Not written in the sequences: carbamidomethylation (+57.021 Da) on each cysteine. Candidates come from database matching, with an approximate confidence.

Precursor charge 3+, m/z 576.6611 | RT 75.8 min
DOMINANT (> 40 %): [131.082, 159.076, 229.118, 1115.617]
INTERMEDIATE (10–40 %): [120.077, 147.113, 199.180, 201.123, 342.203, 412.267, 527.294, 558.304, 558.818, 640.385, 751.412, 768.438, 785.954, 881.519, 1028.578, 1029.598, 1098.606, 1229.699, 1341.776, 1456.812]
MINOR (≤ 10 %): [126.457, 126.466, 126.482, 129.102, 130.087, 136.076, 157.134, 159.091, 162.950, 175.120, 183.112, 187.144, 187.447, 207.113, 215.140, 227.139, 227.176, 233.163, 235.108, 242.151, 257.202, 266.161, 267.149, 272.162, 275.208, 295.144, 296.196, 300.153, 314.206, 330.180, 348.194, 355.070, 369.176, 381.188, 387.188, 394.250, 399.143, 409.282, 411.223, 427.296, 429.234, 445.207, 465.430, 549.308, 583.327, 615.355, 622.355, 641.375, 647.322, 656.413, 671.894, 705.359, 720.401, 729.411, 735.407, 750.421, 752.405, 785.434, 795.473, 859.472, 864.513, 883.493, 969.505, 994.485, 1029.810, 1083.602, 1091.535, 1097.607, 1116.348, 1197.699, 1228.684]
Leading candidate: SALDLISFLQLDHKK (confidence 99%)
Modifications: none | Chemical formula: C79H130N20O23 | Error: -0.2 ppm | Cleavages seen: 13 of 14 | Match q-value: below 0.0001 | Taxon: Sordaria macrospora | Precursor neutral mass: 1726.961 Da | Stretches of unproven order: S1-A2
Identified fragments: 129.102 (y1-H2O), 130.087 (y1-NH3), 131.082 (a2), 147.113 (y1), 159.076 (b2), 183.112 (internal IS-H2O), 199.180 (internal LI-CO), 201.123 (internal IS), 207.113 (internal SF-CO), 227.176 (internal LI), 229.118 (internal LD), 235.108 (internal SF), 242.151 (internal LQ), 266.161 (internal HK), 272.162 (b3), 275.208 (y2), 296.196 (internal LIS-H2O), 300.153 (internal ALD), 314.206 (internal LIS), 330.180 (internal ISF-H2O), 342.203 (internal LDL), 348.194 (internal ISF), 369.176 (b4-H2O), 381.188 (internal DHK), 387.188 (b4), 412.267 (y3), 429.234 (internal DLIS), 527.294 (y4), 549.308 (y9-H2O^2), 558.304 (y9^2), 640.385 (y5), 720.401 (y12-NH3^2), 750.421 (y6-H2O), 751.412 (y6-NH3), 768.438 (y6), 881.519 (y7), 1028.578 (y8), 1097.607 (y9-H2O), 1098.606 (y9-NH3), 1115.617 (y9), 1228.684 (y10), 1341.776 (y11), 1456.812 (y12)

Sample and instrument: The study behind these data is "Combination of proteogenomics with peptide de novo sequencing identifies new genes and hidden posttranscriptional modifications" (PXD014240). Derived from Sordaria macrospora. The sample: strain: R19027 (wild type); genotype: wild type; genome: PRJNA391581; material: mycelium; time: 7 days; medium: BMM liquid medium; method: trypsin digestion, pH 8. The digestion used trypsin.